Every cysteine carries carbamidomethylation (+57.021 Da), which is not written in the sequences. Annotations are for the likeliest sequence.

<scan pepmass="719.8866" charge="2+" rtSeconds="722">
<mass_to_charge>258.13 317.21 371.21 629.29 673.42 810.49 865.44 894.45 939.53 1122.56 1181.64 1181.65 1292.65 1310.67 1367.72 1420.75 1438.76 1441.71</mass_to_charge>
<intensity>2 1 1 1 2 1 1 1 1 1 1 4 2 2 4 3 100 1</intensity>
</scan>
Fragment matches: 317.21 (y3+), 673.42 (y6+), 810.49 (y7+), 939.53 (y8+), 1181.65 (y10+), 1367.72 (y11+), 258.13 (b2+), 371.21 (b3+), 629.29 (b5+), 894.45 (b7+), 1122.56 (b9+), 1292.65 (b11+), 1438.76 (precursor+)
Peptide call: AWLEEHKEVIGK (confident, 99%)
Precursor error: -2.1 ppm | Bonds covered: 9 of 11 | Measured neutral mass: 1437.759 Da | Order taken from the database: E8-V9, I10-G11

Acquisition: Material from Akkermansia muciniphila ATCC BAA-835 was analysed. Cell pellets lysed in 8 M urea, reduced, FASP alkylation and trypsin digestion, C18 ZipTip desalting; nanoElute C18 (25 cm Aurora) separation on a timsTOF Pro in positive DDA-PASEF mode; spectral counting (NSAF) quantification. Recorded for this sample: strain: ATCC BAA-835; treatment: monoculture; medium: BHI base medium; material: cell pellet; time: 24 h. Peptides were produced with trypsin as the protease. Which instrument? timsTOF Pro.